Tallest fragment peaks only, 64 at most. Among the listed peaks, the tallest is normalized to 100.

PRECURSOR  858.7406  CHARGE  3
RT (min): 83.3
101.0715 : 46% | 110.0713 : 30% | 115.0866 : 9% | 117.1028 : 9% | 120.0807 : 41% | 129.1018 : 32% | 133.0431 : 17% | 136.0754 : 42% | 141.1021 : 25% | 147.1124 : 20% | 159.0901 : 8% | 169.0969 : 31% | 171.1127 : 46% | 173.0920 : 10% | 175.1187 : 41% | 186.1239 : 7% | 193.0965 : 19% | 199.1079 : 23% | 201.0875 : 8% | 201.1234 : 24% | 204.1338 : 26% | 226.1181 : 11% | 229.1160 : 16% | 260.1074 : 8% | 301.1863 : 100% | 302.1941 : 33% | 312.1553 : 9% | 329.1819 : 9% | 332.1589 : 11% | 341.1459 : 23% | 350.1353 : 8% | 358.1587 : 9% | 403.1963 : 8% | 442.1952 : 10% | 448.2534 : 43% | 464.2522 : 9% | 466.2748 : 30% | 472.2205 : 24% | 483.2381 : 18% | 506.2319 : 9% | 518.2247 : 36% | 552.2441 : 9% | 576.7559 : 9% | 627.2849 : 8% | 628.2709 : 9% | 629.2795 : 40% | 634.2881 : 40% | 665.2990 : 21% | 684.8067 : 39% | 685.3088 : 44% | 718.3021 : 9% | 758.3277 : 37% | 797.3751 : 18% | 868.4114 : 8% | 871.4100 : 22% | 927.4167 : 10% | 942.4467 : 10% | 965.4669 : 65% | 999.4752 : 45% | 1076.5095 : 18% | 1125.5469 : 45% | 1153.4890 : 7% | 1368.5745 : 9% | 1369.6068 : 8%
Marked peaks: 147.1124 = y1 +K, 204.1338 = y2 +G, 301.1863 = y3 +P, 448.2534 = y4 +F, 797.3751 = y7 +YAD, 868.4114 = y8 +A, 965.4669 = y9 +P, 483.2381 = y9(2+), 199.1079 = b2 +TP, 442.1952 = b4 +QD, 718.3021 = b6 +FE, 506.2319 = b9(2+) +VHG, 627.2849 = b11(2+) +LE, 684.8067 = b12(2+) +D, 129.1018 = y1-H2O, 186.1239 = y2-H2O, 1076.5095 = y10-NH3, 171.1127 = a2, 332.1589 = internal PAY, 341.1459 = internal PQD, 350.1353 = internal YAD, 358.1587 = internal LED, 403.1963 = internal PAYA, 518.2247 = internal PAYAD, 101.0715 = Imm-Q, 110.0713 = Imm-H, 120.0807 = Imm-F, 136.0754 = Imm-Y, 685.3088 = b12(2+) 13C
Sequences that fit: {"TPQDFEVHGLEDIQPAYADFPGK": "confident"}
Mods: none
Monoisotopic mass: 2573.2074 Da
Error: -2.9 ppm
Intensity explained: 54%
Bonds covered: 13 of 22
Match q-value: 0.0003
Protein: Carboxypeptidase (PTTT1_LOCUS10704, A0A8J9SH65)
Location: 5-27
Species: Phaeodactylum tricornutum
Stretches of unproven order: T1-P2, Q3-D4, F5-E6, V7-G9, L10-E11, I13-Q14, Y17-D19

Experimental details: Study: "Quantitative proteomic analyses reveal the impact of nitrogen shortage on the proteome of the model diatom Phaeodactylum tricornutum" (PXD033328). The sample was sourced from Phaeodactylum tricornutum. The sample: strain: Pt1 CCMP2561; material: cells; time: 7 days. Peptides were produced with trypsin as the protease. Instrument: Q Exactive HF (fragmentation by HCD).